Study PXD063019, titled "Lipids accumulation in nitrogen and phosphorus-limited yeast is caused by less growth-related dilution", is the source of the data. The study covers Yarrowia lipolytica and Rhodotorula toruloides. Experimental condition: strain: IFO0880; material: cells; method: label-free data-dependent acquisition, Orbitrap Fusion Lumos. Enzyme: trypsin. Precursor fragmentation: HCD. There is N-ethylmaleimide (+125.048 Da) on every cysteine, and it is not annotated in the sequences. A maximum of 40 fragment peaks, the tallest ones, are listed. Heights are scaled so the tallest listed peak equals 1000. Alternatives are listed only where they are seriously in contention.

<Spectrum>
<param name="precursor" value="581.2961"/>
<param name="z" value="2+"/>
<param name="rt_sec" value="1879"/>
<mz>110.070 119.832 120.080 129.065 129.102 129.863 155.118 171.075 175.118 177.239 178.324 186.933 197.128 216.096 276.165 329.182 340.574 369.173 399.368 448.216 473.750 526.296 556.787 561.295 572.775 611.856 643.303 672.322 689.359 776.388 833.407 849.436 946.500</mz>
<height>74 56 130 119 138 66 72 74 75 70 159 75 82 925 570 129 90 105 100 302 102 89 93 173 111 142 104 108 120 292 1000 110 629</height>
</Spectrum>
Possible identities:
* TNLGSQIGDTR	confident, 99%
Formula: C46H80N16O19
Monoisotopic mass: 1160.5786 Da
Mass error: -0.8 ppm
Intensity explained: 72%
Cleavages seen: 8 of 10
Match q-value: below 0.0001
Precursor neutral mass: 1160.578 Da
Order not shown by the fragments: T1-N2, G8-D9
Peak identities:
  175.118 y1
  216.096 b2
  276.165 y2
  329.182 b3
  369.173 b4-17
  448.216 y4
  473.750 y9^2
  561.295 y5
  572.775 prec-17^2
  672.322 y6-17
  689.359 y6
  776.388 y7
  833.407 y8
  946.500 y9